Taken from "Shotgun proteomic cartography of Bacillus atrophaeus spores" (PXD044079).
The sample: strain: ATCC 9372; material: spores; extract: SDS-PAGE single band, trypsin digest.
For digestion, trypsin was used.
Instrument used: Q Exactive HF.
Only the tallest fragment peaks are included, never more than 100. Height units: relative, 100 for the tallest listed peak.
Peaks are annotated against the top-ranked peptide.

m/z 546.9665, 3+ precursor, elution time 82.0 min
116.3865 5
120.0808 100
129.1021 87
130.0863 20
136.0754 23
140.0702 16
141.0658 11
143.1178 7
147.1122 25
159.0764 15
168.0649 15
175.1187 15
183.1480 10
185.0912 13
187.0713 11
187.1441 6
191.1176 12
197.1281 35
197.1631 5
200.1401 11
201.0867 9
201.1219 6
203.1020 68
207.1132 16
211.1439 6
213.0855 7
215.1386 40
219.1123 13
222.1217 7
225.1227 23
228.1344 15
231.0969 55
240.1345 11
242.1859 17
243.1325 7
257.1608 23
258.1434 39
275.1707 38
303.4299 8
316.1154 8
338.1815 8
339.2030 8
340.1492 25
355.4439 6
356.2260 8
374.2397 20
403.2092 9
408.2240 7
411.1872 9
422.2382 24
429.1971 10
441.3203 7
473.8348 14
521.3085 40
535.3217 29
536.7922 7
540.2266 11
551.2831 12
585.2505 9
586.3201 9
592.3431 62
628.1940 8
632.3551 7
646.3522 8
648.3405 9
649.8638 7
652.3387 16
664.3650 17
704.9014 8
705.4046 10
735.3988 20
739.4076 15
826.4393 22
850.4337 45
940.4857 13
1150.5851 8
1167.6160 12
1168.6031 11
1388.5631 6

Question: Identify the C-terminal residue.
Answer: Lysine (K)

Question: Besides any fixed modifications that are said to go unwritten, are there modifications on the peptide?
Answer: Modifications to report: none.

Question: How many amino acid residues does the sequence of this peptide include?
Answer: Residues: 14.

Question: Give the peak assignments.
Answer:
- imm. F, 120.0808
- y1-H2O, 129.1021
- y1-NH3, 130.0863
- y1, 147.1122
- a2, 203.1020
- b2-H2O, 213.0855
- b2, 231.0969
- y2-H2O, 257.1608
- y2-NH3, 258.1434
- y2, 275.1707
- y3-H2O, 356.2260
- y3, 374.2397
- y4, 521.3085
- b10-NH3++, 551.2831
- b5, 586.3201
- y5, 592.3431
- y12++, 704.9014
- y12++ iso1, 705.4046
- y6, 739.4076
- y7, 826.4393
- y8, 940.4857
- y10-NH3, 1150.5851
- y10, 1167.6160

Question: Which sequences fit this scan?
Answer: TELKNLNSFAFVQK - 0.99

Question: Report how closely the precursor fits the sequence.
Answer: Computed m/z 546.9665, giving 0.0 ppm error.

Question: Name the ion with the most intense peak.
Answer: m/z 120.0808 is identified as imm. F, representing the immonium ion of phenylalanine.

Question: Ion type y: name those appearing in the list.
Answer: y1, y2, y3, y4, y5, y6, y7, y8, y10 and y12.